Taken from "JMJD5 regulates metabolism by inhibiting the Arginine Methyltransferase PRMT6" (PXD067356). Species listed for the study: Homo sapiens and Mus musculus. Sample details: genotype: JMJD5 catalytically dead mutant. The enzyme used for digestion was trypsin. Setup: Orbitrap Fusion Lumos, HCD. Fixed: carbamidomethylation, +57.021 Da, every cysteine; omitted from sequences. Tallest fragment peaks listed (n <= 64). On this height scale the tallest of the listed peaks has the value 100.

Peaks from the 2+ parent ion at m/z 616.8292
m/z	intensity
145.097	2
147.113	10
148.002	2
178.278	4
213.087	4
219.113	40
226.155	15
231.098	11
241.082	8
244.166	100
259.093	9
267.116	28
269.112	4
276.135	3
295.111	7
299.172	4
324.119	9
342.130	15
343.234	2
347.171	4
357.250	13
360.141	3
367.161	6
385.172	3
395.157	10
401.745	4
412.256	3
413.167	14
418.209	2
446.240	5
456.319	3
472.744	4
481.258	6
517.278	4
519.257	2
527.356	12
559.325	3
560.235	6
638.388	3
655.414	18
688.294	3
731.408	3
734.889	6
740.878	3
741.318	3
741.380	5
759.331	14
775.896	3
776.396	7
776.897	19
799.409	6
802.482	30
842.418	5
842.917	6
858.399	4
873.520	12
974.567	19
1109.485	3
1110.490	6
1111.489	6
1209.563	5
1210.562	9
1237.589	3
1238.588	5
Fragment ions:
y1: 147.113
internal AF: 219.113
y2-H2O: 226.155
a2: 231.098
b2-H2O: 241.082
y2: 244.166
b2: 259.093
internal FQ: 276.135
internal QAV: 299.172
b3-H2O: 342.130
internal AFQ: 347.171
y3: 357.250
b3: 360.141
y7++: 401.745
internal QAVI: 412.256
b4-H2O: 413.167
internal AFQA: 418.209
internal FQAV: 446.240
y4: 456.319
y5: 527.356
b5-H2O: 560.235
y6-NH3: 638.388
y6: 655.414
b6-H2O: 688.294
b7-H2O: 759.331
y7: 802.482
b8-H2O: 858.399
y8: 873.520
y9: 974.567
Candidate: EETAFQAVIPK 0.99
Calculated monoisotopic mass: 1231.6449 Da
Precursor mass error: -0.8 ppm
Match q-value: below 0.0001
Protein's organism: Homo sapiens
Precursor neutral mass: 1231.644 Da
Order taken from the database: none